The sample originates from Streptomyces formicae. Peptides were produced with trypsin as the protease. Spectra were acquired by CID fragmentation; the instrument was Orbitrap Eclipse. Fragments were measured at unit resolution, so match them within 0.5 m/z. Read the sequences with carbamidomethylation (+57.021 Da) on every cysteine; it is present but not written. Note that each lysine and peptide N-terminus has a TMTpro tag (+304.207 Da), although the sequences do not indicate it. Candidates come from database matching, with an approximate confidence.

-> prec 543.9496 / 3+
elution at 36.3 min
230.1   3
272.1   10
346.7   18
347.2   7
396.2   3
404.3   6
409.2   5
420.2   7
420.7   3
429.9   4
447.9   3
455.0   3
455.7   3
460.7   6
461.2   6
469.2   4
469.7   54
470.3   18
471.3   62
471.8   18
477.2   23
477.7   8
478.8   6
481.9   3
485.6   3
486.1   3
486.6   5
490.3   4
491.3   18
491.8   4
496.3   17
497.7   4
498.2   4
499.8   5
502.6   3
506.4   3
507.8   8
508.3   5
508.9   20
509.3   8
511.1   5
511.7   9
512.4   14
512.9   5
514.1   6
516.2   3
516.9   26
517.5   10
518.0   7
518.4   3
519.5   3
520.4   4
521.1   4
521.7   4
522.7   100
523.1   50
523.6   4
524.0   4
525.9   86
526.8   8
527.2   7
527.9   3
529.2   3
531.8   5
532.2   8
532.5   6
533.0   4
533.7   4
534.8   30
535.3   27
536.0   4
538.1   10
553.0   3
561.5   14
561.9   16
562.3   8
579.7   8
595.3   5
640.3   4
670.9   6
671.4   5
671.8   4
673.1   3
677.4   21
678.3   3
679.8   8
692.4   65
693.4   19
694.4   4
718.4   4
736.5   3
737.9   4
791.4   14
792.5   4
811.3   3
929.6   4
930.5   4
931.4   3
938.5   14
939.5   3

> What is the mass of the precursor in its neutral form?
1628.827 Da. Working: subtract the proton mass 1.00728 from the m/z, then multiply by 3.

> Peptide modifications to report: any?
Yes. Reportable: oxidation on M6.

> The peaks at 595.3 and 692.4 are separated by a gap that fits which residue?
Gap: 97.1 | Match: proline (P) | Residue mass: 97.1

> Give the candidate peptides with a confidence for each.
VSADNM(ox)PVSHPR
Confidence in the match: 0.99
Other candidates: none

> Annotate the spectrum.
272.1 = y2 | 346.7 = y6²⁺ | 404.3 = b1 | 409.2 = y3 | 469.7 = b6²⁺ | 477.2 = y8²⁺ | 491.3 = b2 | 496.3 = y4 | 525.9 = y9-H2O²⁺ | 534.8 = y9²⁺ | 538.1 = precursor-H2O³⁺ | 595.3 = y5 | 677.4 = b4 | 678.3 = b4 13C | 679.8 = b10²⁺ | 692.4 = y6 | 693.4 = y6 13C | 791.4 = b5 | 792.5 = b5 13C | 938.5 = b6 | 939.5 = b6 13C